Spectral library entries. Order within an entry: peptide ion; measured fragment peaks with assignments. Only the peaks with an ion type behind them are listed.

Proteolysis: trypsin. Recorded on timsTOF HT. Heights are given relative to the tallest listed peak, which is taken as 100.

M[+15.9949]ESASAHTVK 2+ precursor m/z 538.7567
929.466(14%) [y9] 912.395(14%) [b9-H2O] 813.323(16%) [b8-H2O] 800.423(100%) [y8] 713.390(17%) [y7]
666.286(13%) [b7-CH4SO] 642.350(26%) [y6] 529.754(29%) [parent-H2O^2] 506.758(40%) [parent-CH4SO^2] 347.233(14%) [y3]
277.087(11%) [b2] 249.093(12%) [a2]
Probability: 0.99

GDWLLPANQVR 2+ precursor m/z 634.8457
910.544(5%) [y8] 797.466(20%) [y7] 684.380(100%) [y6] 667.358(3%) [y6-NH3] 587.326(2%) [y5]
585.304(6%) [b5] 557.311(5%) [a5] 516.291(2%) [y4] 472.219(11%) [b4] 359.136(13%) [b3]
341.125(3%) [b3-H2O] 331.144(2%) [a3] 300.169(2%) [WL internal] 272.176(2%) [WL-CO internal]
Probability: 0.99

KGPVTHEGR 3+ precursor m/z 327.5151
698.355(84%) [y6] 681.329(28%) [y6-NH3] 599.296(100%) [y5] 498.248(39%) [y4] 426.715(21%) [y8^2]
394.708(35%) [b8-H2O^2] 382.246(28%) [b4] 361.184(33%) [y3]
Probability: 0.99

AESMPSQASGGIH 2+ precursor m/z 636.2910
1071.495(5%) [y11] 985.422(4%) [b11-H2O] 984.452(7%) [y10] 853.417(100%) [y9] 784.338(5%) [b8-H2O]
756.361(12%) [y8] 669.334(7%) [y7] 541.267(7%) [y6] 527.740(4%) [y11-NH3^2] 418.209(3%) [y9-H2O^2]
288.118(7%) [b3] 270.109(17%) [b3-H2O]
Probability: 0.99

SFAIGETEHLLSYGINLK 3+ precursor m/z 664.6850
1739.921(9%) [y16-H2O] 1686.907(63%) [y15] 1668.894(4%) [y15-H2O] 1573.827(100%) [y14] 1555.813(5%) [y14-H2O]
1516.802(7%) [y13] 1157.669(9%) [y10] 1020.609(3%) [y9] 907.524(10%) [y8] 879.477(43%) [y16^2]
794.436(8%) [y7] 707.406(3%) [y6] 694.384(11%) [y12^2] 685.875(3%) [y12-NH3^2] 544.350(2%) [y5]
374.238(7%) [y3] 306.144(9%) [b3] 207.112(3%) [a2]
Probability: 0.99